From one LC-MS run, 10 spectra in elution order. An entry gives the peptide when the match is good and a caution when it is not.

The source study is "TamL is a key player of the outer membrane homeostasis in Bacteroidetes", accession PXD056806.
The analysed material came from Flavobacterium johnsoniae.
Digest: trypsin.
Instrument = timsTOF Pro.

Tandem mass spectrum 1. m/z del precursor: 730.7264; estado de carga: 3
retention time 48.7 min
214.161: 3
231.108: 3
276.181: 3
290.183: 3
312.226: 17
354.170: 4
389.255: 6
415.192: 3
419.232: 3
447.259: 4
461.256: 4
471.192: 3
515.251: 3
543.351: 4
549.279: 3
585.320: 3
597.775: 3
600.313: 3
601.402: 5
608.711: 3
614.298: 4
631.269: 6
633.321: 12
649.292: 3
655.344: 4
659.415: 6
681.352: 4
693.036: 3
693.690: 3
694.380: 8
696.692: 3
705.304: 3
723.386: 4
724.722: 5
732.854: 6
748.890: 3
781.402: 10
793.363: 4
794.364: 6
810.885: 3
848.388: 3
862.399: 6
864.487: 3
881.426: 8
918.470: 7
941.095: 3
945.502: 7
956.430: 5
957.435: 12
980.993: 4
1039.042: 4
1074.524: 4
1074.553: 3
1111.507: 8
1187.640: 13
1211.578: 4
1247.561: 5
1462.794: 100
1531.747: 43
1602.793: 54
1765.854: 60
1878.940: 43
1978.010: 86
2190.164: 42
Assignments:
m/z 694.380: y6
m/z 918.470: y8
m/z 1531.747: y14
m/z 1602.793: y15
m/z 1765.854: y16
m/z 1878.940: y17
m/z 1978.010: y18
m/z 1039.042: y19^2
m/z 312.226: b3
m/z 659.415: b6
m/z 515.251: y9-NH3^2
m/z 980.993: y18-NH3^2
m/z 724.722: p-H2O^3
m/z 2190.164: p
m/z 415.192: internal-GNKD
m/z 447.259: internal-VLYA
Ranking: {"LVVLYAGNKDAQHSYIEAAK": 0.90}
Mods: none
Precursor mass error: +4.2 ppm

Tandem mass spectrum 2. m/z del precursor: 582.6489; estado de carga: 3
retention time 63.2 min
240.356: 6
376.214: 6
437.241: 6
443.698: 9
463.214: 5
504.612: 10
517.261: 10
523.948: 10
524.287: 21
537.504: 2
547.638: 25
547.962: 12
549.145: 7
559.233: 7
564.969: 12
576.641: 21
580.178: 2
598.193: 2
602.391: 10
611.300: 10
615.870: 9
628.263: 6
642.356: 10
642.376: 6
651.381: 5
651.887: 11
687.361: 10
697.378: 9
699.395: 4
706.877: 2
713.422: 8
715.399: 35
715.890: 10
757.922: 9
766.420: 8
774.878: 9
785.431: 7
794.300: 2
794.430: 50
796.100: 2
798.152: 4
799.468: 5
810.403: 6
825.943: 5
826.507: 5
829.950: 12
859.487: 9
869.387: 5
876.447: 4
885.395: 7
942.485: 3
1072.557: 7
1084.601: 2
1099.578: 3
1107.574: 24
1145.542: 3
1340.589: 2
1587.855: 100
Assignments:
m/z 376.214: y3
m/z 602.391: y5
m/z 859.487: y7
m/z 715.399: y12^2
m/z 1587.855: y14
m/z 794.430: y14^2
m/z 829.950: y15^2
m/z 713.422: y6-NH3
m/z 642.356: y11-NH3^2
m/z 706.877: y12-NH3^2
m/z 785.431: y14-H2O^2
m/z 628.263: b7-H2O
m/z 576.641: p-H2O^3
Ranking: {"SAGTEAEKIEQIITQK": 0.90}
Mods: none
Precursor mass error: +2.4 ppm

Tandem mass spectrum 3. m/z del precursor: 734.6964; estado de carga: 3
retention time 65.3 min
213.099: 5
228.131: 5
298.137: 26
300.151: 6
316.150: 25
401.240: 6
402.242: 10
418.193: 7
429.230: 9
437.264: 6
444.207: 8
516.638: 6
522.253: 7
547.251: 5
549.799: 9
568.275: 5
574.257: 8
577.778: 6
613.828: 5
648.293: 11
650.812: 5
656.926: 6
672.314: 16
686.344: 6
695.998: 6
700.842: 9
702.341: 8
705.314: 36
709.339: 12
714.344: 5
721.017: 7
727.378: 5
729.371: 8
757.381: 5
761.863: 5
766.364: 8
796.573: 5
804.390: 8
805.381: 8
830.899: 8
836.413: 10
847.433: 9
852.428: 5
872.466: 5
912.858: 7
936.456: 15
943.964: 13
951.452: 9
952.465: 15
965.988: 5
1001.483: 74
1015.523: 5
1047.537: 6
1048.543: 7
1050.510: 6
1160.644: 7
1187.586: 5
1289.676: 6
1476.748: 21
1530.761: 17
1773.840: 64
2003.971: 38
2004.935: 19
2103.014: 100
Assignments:
m/z 547.251: y4
m/z 648.293: y5
m/z 705.314: y6
m/z 804.390: y7
m/z 951.452: y8
m/z 1050.510: y9
m/z 1187.586: y10
m/z 709.339: y12^2
m/z 1530.761: y13
m/z 1773.840: y15
m/z 943.964: y16^2
m/z 1001.483: y17^2
m/z 2103.014: y18
m/z 316.150: b3
m/z 429.230: b4
m/z 672.314: b6
m/z 757.381: y13-NH3^2
m/z 298.137: b3-H2O
m/z 568.275: b10-NH3^2
m/z 401.240: a4
m/z 444.207: internal-TDIN
Ranking: {"VTDINELETHVFVGTEENR": 0.99}
Mods: none
Precursor mass error: +3.3 ppm

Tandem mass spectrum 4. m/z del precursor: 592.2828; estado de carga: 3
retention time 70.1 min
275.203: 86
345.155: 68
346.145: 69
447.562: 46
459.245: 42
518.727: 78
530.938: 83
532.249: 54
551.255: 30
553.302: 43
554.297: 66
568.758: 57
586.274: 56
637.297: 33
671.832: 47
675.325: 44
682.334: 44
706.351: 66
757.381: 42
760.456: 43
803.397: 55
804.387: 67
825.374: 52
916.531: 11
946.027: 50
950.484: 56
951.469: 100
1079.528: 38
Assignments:
m/z 275.203: y2
m/z 553.302: y4
m/z 803.397: y6
m/z 706.351: y11^2
m/z 825.374: b7
m/z 346.145: b3-H2O
m/z 586.274: p-H2O^3
Ranking: {"DFTAYVQFSYYDKK": 0.90}
Mods: none
Precursor mass error: +0.9 ppm

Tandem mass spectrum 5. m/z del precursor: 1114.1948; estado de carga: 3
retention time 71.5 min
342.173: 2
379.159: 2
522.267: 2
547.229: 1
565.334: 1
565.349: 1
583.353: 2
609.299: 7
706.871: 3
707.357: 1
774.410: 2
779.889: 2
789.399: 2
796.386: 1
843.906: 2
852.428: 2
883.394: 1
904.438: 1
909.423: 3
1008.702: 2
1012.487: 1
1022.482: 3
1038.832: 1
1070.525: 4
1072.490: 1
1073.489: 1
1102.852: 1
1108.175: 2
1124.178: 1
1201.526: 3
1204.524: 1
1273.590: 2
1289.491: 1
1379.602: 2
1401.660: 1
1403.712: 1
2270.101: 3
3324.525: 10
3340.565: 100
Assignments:
m/z 522.267: y4
m/z 609.299: y5
m/z 909.423: y7
m/z 1072.490: y8
m/z 1201.526: y9
m/z 883.394: y14^2
m/z 1379.602: y22^2
m/z 342.173: b3
m/z 583.353: b5
m/z 706.871: b12^2
m/z 852.428: b14^2
m/z 1070.525: b18^2
m/z 1273.590: b21^2
m/z 565.349: b5-H2O
m/z 779.889: b13-NH3^2
m/z 843.906: b14-NH3^2
m/z 1012.487: b17-NH3^2
m/z 1401.660: b23-NH3^2
m/z 1108.175: p-H2O^3
m/z 3340.565: p
m/z 379.159: internal-YQS
Ranking: {"NINKLPNNNYNLYQSSYVEYNWSNNFK": 0.90}
Mods: none
Precursor mass error: +1.2 ppm

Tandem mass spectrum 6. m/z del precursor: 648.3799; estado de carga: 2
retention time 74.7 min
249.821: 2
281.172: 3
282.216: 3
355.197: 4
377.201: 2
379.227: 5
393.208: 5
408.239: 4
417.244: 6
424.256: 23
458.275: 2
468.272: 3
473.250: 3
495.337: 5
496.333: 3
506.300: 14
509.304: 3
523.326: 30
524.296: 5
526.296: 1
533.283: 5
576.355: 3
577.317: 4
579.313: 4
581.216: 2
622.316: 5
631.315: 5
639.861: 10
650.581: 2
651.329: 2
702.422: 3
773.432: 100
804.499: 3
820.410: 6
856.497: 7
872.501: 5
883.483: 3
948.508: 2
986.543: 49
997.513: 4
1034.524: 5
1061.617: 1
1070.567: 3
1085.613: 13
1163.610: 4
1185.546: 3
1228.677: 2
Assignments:
m/z 773.432: y7
m/z 872.501: y8
m/z 424.256: b4
m/z 523.326: b5
m/z 526.296: y10-NH3^2
m/z 506.300: b5-NH3
m/z 576.355: b6-H2O
m/z 639.861: p-NH3^2
Ranking: {"INVPVAIFHGTK": 0.60}

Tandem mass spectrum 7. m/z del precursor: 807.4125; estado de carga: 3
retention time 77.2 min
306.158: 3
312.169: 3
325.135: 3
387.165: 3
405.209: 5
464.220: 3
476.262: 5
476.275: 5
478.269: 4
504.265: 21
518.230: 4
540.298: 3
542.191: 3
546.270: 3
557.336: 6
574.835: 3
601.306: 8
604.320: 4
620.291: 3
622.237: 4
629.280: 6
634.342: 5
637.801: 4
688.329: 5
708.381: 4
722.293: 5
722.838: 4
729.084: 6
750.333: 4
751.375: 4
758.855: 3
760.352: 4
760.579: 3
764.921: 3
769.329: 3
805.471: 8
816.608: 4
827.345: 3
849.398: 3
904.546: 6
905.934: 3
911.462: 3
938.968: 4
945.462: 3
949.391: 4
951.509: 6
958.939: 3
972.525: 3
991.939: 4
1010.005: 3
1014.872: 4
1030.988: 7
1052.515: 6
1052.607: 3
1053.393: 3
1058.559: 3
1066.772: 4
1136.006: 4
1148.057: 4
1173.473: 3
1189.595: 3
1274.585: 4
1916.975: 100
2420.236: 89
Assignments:
m/z 805.471: y7
m/z 904.546: y8
m/z 574.835: y10^2
m/z 1916.975: y18
m/z 504.265: b4
m/z 601.306: b5
m/z 758.855: b14^2
m/z 750.333: b14-NH3^2
m/z 2420.236: p
m/z 387.165: internal-DRD
Ranking: {"LGFWPGGDRDGNPFVTTEITLK": 0.60}

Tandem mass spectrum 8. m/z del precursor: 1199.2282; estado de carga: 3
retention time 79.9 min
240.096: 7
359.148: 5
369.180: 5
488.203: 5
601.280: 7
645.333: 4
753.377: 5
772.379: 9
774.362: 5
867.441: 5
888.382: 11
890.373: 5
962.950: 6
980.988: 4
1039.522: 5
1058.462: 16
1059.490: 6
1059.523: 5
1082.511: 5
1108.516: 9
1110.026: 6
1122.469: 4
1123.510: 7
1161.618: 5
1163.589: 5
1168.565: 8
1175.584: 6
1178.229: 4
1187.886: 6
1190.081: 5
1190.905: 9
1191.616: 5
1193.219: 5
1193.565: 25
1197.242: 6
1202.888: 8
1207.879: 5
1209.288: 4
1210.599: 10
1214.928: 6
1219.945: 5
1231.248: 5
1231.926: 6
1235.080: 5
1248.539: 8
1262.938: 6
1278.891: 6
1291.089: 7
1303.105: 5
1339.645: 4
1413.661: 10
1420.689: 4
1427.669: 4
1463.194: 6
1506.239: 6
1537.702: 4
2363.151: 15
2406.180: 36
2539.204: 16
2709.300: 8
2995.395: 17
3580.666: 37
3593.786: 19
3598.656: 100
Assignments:
m/z 888.382: y7
m/z 1058.462: y9
m/z 1108.516: y19^2
m/z 2363.151: y20
m/z 1339.645: y23^2
m/z 488.203: b4
m/z 601.280: b5
m/z 1039.522: b18^2
m/z 1168.565: b20^2
m/z 2995.395: b27
m/z 753.377: b7-H2O
m/z 1193.219: p-H2O^3
m/z 1193.565: p-NH3^3
Ranking: {"ETQELAVM[+15.9949]VDTFRPLMVTEEAMGLDDGQYYK": 0.85}
Mods: oxidation on M8
Precursor mass error: +1.7 ppm

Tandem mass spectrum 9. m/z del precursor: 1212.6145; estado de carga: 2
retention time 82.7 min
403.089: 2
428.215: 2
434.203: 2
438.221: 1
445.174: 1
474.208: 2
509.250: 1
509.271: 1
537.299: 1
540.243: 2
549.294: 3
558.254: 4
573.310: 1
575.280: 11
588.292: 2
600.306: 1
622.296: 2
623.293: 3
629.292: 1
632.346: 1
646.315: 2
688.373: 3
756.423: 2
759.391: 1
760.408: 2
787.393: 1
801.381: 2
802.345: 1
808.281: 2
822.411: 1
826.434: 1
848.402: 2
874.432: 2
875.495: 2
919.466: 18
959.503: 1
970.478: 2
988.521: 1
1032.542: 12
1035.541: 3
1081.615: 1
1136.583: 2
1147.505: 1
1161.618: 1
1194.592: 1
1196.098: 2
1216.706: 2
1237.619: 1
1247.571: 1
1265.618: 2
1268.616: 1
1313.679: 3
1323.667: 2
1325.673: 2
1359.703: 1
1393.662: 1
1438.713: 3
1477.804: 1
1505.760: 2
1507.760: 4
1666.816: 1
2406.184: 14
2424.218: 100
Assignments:
m/z 622.296: y5
m/z 822.411: y7
m/z 919.466: y8
m/z 1032.542: y9
m/z 1323.667: y11
m/z 575.280: b5
m/z 688.373: b6
m/z 759.391: b7
m/z 874.432: b8
m/z 1505.760: b13
m/z 445.174: b4-NH3
m/z 558.254: b5-NH3
m/z 970.478: b9-NH3
m/z 1247.571: b11-NH3
m/z 2424.218: p
Ranking: {"QFDAIIADLNYQLPSLNAFDR": 0.90}
Mods: none
Precursor mass error: +1.0 ppm

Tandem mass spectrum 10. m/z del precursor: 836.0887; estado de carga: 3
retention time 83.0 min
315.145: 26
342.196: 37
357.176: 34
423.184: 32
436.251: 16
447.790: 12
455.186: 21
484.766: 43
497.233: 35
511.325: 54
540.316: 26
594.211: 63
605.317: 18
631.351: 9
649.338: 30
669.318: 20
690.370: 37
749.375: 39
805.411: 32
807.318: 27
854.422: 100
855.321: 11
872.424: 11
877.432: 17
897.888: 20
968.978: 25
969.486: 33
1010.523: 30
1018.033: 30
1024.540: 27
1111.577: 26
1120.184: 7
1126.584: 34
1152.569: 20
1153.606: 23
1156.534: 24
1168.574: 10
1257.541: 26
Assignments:
m/z 854.422: y8
m/z 1024.540: y10
m/z 1152.569: y11
m/z 805.411: y15^2
m/z 969.486: y18^2
m/z 1018.033: y19^2
m/z 357.176: b4
m/z 1010.523: b10
m/z 1168.574: b12
m/z 749.375: y7-H2O
Ranking: {"GGEIDPNTLISAWQGISYGIESAK": 0.90}
Mods: none
Precursor mass error: +2.2 ppm